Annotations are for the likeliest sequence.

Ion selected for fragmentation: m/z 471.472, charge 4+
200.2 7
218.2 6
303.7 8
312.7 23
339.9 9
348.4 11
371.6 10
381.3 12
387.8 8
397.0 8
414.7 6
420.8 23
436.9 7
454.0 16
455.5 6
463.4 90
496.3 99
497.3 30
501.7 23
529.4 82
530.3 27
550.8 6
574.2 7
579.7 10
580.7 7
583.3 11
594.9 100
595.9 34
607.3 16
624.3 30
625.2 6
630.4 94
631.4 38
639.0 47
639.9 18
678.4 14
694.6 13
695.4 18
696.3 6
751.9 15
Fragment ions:
- b_10²⁺, 594.9
- y_4, 496.3
- b_11²⁺, 630.4
- b_12³⁺, 463.4
- b_9²⁺, 529.4
- y_4 isotope, 497.3
- y_5, 624.3
- b_13³⁺, 501.7
- b_11³⁺, 420.8
- y_5²⁺, 312.7
- y_6, 695.4
- y_5-NH3, 607.3
- b_13²⁺, 751.9
- b_12²⁺, 694.6
- y_3, 381.3
- y_6²⁺, 348.4
- b_15³⁺, 579.7
- b_10³⁺, 397.0
- y_2-H2O, 200.2
- y_5 isotope, 625.2
- y_2, 218.2
- y_6 isotope, 696.3
Candidate peptides:
#1 LKADEEHYAMAQDYAK (confidence 99%)
Formula: C82H123N21O28S; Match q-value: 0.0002; Precursor neutral mass: 1881.859 Da; Order not shown by the fragments: L1-A9

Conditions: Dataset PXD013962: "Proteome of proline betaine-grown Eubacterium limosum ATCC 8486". Taxonomy: Eubacterium limosum. Recorded for this sample: strain: ATCC 8486; material: cells; medium: defined medium with 50 mM proline betaine; treatment: growth substrate proline betaine. Proteins were cut into peptides with trypsin. Acquired on Orbitrap Fusion. MS2 resolution: low (0.5 m/z tolerance).